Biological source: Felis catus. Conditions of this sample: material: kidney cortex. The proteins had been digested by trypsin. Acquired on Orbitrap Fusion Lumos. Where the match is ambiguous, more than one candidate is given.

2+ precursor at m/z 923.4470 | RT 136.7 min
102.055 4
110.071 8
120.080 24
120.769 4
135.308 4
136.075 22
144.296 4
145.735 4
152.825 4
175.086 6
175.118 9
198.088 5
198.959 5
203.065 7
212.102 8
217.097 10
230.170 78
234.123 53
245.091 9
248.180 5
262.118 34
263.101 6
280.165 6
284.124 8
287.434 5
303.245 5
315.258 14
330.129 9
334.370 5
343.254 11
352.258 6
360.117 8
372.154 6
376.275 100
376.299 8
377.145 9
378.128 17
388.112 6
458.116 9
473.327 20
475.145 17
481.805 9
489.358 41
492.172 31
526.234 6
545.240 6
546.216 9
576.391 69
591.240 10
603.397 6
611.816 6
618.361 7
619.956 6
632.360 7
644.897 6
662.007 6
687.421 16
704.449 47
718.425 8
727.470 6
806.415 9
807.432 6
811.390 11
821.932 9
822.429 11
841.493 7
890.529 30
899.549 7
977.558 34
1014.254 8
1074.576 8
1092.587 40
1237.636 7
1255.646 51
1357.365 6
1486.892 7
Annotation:
376.28,y1+ +K(tmt)
489.36,y2+ +I
576.39,y3+ +S
704.45,y4+ +Q
890.53,y5+ +W
977.56,y6+ +S
1092.59,y7+ +D
1255.65,y8+ +Y
262.12,b2+ +NF
377.15,b3+ +D
492.17,b4+ +D
591.24,b5+ +V
687.42,y4-NH3+
1074.58,y7-H2O+
1237.64,y8-H2O+
245.09,b2-NH3+
360.12,b3-NH3+
475.15,b4-NH3+
234.12,a2+
203.07,int(DS)
263.10,int(FD)
330.13,int(DDV)
378.13,int(FDD)
120.08,Imm-F
136.08,Imm-Y
230.17,intact tag
Candidates, best first: {"NFDDVYDSWQSIK(tmt)": 0.99}
PTMs: a TMT 6/10/11-plex tag on K13; Chemical formula: C81[13C]4H121N18[15N]O27; Calculated monoisotopic mass: 1844.8784 Da; Matched intensity: 69%; Bond coverage: 11 of 12; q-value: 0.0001; Protein: Alpha-galactosidase (GLA, A0ABI7Y955); Position in protein: 233-245; Taxon: Felis catus